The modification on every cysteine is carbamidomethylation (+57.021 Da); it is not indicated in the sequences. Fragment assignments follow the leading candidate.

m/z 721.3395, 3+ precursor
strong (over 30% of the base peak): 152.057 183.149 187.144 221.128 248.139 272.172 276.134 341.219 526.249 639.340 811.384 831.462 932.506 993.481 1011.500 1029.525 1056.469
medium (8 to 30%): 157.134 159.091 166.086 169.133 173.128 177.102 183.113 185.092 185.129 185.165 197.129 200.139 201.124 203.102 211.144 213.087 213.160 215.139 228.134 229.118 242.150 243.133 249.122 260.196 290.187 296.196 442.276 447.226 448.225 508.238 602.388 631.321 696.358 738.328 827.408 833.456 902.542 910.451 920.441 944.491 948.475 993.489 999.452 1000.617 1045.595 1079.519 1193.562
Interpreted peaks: 166.086 y1 +F; 508.238 y5; 827.408 y7 +RY; 999.452 y9 +GD; 1056.469 y10 +G; 203.102 b2 +TT; 249.122 y2-H2O; 185.092 b2-H2O
Assignment: TTDGVYEGVAIGGDRYPGSTF
Confidence in the match: good
Modifications: none; Chemical formula: C95H140N24O34; Error: +0.1 ppm; Share of listed intensity explained: 11%; Bond coverage: 6 of 20; From protein: ATP-citrate synthase (Acly, Q91V92); Protein's organism: Mus musculus

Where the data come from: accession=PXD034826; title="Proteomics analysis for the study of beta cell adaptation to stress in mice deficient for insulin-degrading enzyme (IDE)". This sample is of Mus musculus origin. Sample conditions: strain: NOD; material: pancreatic islets. For digestion, trypsin was used. MS/MS acquired on timsTOF. Where isotope peaks gave a fragment's charge, it was converted to its singly charged m/z.